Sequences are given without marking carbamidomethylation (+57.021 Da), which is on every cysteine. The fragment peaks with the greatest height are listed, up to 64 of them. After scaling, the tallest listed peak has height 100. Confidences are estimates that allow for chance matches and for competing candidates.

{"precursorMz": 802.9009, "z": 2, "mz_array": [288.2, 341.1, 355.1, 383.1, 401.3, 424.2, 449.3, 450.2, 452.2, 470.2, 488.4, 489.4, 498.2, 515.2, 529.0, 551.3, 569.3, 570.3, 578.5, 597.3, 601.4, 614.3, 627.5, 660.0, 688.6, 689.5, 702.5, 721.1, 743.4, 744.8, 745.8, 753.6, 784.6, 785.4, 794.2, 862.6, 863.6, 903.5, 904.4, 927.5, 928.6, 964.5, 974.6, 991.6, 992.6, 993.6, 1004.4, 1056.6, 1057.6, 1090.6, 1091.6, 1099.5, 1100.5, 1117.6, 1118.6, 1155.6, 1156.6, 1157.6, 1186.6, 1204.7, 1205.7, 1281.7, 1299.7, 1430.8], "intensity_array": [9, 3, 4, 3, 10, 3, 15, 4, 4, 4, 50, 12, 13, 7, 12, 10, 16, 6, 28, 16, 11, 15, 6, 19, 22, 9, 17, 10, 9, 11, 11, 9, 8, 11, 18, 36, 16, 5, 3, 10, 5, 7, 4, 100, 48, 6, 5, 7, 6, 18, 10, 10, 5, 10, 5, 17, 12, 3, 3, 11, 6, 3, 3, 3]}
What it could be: {"VGS(fo)ENVECTISILR": "60%", "(fo)-VGSENVECTISILR": "25%"}
The peaks do not settle the modification site.
Measured neutral mass: 1603.787 Da
Fragment annotation (best match): y2 at 288.2; b4-H2O at 383.1; y3 or b4 at 401.3; y4 at 488.4; y4 M+1 at 489.4; b5-NH3 at 498.2; b5 at 515.2; b6-NH3 at 597.3; y5 at 601.4; b6 at 614.3; y6 at 702.5; b7 at 743.4; y13^2+ at 753.6; precursor-H2O^2+ at 794.2; y7 at 862.6; y7 M+1 at 863.6; b8 at 903.5; b8 M+1 at 904.4; y8-NH3 at 974.6; y8 at 991.6; y8 M+1 at 992.6; b9 at 1004.4; y9 at 1090.6; y9 M+1 at 1091.6; b10-H2O at 1099.5; b10 at 1117.6; b10 M+1 at 1118.6; b11-H2O at 1186.6; y10 at 1204.7; y10 M+1 at 1205.7; b12-H2O at 1299.7

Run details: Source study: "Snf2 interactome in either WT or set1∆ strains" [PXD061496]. The sample derives from Saccharomyces cerevisiae. Recorded for this sample: material: Snf2-GFP affinity purification; extract: GFP nanobody pull-down, in-gel trypsin digest. The proteins were cleaved with trypsin. Instrument of acquisition: Orbitrap Fusion. The fragment scans are low resolution (about ±0.5 m/z).